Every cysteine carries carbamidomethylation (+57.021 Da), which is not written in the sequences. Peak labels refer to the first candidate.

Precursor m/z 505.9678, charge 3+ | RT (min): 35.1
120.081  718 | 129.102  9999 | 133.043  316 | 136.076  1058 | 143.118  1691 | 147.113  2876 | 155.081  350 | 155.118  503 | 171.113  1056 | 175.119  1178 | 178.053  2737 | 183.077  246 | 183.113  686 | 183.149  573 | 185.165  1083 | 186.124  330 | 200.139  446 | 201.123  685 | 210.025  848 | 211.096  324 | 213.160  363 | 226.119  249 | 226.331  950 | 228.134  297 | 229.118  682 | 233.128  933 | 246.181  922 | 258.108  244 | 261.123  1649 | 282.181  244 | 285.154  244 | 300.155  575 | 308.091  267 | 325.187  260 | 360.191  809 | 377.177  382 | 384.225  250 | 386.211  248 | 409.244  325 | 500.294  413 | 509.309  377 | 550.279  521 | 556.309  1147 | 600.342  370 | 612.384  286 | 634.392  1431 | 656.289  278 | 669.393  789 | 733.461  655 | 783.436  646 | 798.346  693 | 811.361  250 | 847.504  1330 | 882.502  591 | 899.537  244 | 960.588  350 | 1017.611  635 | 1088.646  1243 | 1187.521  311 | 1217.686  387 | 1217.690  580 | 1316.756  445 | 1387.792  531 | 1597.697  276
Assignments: [(147.113, "y1 +K"), (246.181, "y2 +V"), (409.244, "y3 +Y"), (634.392, "y5 +KP"), (733.461, "y6 +V"), (847.504, "y7 +N"), (960.588, "y8 +L"), (1017.611, "y9 +G"), (509.309, "y9++"), (1088.646, "y10 +A"), (1217.690, "y11 +E"), (1316.756, "y12 +V"), (1387.792, "y13 +A"), (200.139, "b2 +KA"), (556.309, "b6"), (669.393, "b7 +L"), (783.436, "b8 +N"), (882.502, "b9 +V"), (129.102, "y1-H2O"), (600.342, "y11-H2O++"), (183.113, "b2-NH3"), (282.181, "b3-NH3"), (500.294, "p-NH3+++"), (258.108, "int. EAG"), (285.154, "int. GLN"), (300.155, "int. AVE"), (360.191, "int. PYV"), (384.225, "int. GLNV"), (136.076, "immonium Y")]
Peptide: KAVEAGLNVKPYVK (prob. 99%)
Mods: none
Theoretical neutral mass: 1514.8821 Da
Precursor mass error: -0.3 ppm
Share of listed intensity explained: 58%
Cleavages seen: 12 of 13
Taxon: Rattus norvegicus
Stretches of unproven order: K10-P11

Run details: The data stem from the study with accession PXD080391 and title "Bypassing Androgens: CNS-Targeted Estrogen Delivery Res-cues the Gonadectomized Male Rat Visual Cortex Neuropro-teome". Sample origin: Rattus norvegicus. Sample details: strain: Brown Norway; material: visual cortex. Protease for the digest: trypsin. Data were collected on Orbitrap Exploris 480.